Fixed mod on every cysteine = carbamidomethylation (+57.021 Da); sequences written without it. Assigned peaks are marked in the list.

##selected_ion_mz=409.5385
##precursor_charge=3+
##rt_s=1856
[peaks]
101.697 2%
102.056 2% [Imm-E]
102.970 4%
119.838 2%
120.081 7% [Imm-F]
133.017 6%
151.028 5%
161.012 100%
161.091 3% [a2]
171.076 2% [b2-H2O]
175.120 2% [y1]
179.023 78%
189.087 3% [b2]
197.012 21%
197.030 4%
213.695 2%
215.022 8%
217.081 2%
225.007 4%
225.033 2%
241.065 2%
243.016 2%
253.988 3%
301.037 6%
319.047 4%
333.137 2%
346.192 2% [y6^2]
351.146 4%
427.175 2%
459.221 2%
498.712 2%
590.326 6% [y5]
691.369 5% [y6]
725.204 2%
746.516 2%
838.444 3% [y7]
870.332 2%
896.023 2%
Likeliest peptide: TSEAFTGETKR 90%
Modified residues: none
Formula: C51H83N15O20
Precursor error: -0.2 ppm
Explained intensity: 11%
Order not fixed by the main ion series: T1-S2, E3-A4, G7-K10

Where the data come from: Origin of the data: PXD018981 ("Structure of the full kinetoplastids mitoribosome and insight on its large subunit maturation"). The study covers Leishmania tarentolae and Trypanosoma cruzi cruzi. Proteins were cut into peptides with trypsin. The data come from Q Exactive.